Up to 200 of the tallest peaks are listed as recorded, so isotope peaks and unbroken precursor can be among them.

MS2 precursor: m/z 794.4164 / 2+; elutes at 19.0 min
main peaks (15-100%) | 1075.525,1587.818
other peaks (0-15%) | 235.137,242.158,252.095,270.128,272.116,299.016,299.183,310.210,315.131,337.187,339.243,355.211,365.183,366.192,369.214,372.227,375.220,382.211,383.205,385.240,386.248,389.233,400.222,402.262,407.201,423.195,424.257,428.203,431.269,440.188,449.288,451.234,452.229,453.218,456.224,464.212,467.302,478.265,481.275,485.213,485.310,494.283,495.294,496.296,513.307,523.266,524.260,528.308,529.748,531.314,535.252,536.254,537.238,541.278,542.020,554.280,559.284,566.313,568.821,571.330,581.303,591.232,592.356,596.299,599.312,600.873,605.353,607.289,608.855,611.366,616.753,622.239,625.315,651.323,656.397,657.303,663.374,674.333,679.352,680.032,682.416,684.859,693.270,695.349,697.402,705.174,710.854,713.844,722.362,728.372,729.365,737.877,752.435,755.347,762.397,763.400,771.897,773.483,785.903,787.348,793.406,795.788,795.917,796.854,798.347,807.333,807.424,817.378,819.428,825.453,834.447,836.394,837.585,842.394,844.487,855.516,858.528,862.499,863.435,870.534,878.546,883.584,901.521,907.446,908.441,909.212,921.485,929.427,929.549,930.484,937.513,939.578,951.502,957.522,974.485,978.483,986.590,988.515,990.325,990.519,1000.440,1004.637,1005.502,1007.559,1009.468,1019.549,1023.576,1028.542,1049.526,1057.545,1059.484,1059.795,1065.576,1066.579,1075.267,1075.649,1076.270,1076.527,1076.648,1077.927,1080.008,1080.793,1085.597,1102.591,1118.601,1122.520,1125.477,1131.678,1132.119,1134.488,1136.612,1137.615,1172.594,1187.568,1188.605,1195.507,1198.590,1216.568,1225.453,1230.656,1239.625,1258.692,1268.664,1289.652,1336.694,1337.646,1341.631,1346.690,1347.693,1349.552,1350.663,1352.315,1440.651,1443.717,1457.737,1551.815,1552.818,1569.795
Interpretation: LQGTIPAANAGAAMSSK - almost certain, 99%
Elemental formula: C66H114N20O23S
Theoretical neutral mass: 1586.8086 Da
Precursor error: +6.0 ppm
Cleavages seen: 12 of 16
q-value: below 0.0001
Measured neutral mass: 1586.818 Da
Assignments: y4 (452.229); y5 (523.266); y7 (651.323); y8 (722.362); y9 (836.394); y10 (907.446); y11 (978.483); y12 (1075.525); y13 (1188.605); y14 (1289.652); y15 (1346.690); y16^2+ (737.877); b4 (400.222); b5 (513.307); b8 (752.435); b10 (937.513); b12 (1065.576); b13 (1136.612); y12-NH3^2+ (529.748); y16-NH3 (1457.737); y16-NH3^2+ (729.365); b4-H2O (382.211); b5-H2O (495.294); b6-H2O (592.356); b13-H2O (1118.601); b15-H2O (1336.694); b15-NH3 (1337.646); a4 (372.227); a5 (485.310); precursor-NH3^2+ (785.903); precursor (1587.818); int. GTIP (369.214); b5-H2O 13C (496.296); b12 13C (1066.579); y12 13C (1076.527); b13 13C (1137.615); y15 13C (1347.693)

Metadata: The sample material stems from Phytophthora nicotianae. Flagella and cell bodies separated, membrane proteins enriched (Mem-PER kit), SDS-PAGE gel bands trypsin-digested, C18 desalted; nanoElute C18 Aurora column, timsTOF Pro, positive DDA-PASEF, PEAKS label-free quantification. Sample conditions: material: zoospore flagella membrane fraction; time: zoospore stage; medium: V8 liquid medium, then 2% water agar for 7 days, zoospores released in water; extract: membrane-enriched (Mem-PER), SDS-PAGE gel band in-gel tryptic digest. The digest was prepared with trypsin. Spectrometer: timsTOF Pro.